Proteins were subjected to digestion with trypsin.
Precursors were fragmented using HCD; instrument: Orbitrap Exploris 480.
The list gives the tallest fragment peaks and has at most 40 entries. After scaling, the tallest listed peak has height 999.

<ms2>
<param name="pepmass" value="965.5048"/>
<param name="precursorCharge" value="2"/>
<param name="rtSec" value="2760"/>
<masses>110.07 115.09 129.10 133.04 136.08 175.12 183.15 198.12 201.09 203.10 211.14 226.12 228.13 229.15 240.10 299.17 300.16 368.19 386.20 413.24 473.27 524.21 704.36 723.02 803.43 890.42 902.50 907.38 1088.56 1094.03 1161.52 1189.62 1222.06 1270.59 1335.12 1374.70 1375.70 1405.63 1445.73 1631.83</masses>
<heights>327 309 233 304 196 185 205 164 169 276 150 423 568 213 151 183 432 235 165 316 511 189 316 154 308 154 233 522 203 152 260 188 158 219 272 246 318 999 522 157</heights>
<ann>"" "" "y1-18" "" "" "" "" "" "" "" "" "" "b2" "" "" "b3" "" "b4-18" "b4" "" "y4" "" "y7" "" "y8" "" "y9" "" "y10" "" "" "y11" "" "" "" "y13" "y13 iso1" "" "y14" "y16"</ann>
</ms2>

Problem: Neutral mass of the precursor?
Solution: 1928.995 Da, from (m/z − 1.00728) × 2.

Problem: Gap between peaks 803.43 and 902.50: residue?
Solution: The interval measures 99.07 and matches valine (V), residue mass 99.07.

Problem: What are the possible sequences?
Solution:
1. VQASVAANTWVVSGSPQTK | very strong, 99%